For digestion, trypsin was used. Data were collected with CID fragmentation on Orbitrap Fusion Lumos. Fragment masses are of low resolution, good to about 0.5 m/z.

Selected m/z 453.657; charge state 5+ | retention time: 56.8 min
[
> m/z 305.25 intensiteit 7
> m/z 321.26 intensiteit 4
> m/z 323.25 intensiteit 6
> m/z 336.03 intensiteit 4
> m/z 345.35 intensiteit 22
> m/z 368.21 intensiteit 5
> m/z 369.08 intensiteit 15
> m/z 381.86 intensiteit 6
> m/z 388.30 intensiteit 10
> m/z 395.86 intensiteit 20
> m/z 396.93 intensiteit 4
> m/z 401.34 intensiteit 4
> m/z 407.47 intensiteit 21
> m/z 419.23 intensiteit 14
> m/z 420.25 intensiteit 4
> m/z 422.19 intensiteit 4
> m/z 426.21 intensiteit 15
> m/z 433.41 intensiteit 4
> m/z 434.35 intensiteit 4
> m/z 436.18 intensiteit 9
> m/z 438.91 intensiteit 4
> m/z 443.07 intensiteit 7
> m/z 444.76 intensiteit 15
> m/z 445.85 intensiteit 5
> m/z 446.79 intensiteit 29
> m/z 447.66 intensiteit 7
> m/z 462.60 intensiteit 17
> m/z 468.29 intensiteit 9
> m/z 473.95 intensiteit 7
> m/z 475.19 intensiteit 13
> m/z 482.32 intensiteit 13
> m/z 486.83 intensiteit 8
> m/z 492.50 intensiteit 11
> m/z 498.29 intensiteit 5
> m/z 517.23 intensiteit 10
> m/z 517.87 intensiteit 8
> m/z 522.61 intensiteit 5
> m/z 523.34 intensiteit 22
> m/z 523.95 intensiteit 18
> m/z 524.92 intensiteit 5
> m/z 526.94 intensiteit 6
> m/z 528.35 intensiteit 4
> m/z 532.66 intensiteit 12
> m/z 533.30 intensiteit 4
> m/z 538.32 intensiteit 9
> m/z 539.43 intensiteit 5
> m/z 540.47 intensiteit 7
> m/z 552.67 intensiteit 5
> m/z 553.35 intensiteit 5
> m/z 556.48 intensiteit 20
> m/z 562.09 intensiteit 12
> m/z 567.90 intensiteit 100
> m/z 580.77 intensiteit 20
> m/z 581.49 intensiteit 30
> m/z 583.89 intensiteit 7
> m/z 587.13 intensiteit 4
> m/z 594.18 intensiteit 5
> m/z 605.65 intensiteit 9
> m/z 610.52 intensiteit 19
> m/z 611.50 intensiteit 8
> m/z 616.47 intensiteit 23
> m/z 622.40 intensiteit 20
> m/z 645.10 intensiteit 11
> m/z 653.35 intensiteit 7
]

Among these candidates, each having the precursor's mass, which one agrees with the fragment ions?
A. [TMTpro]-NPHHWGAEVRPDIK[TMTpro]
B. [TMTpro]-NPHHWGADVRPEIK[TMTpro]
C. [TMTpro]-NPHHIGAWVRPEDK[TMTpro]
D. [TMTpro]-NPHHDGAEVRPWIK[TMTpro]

B fits best.

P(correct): 0.99
Annotated peaks:
580.77 → y7++
616.47 → y8++
645.10 → y9++
419.23 → b1
653.35 → b3
610.52 → b8++
567.90 → b12+++
395.86 → b4++ or y4++
492.50 → y10+++ or b10+++
420.25 → b1 isotope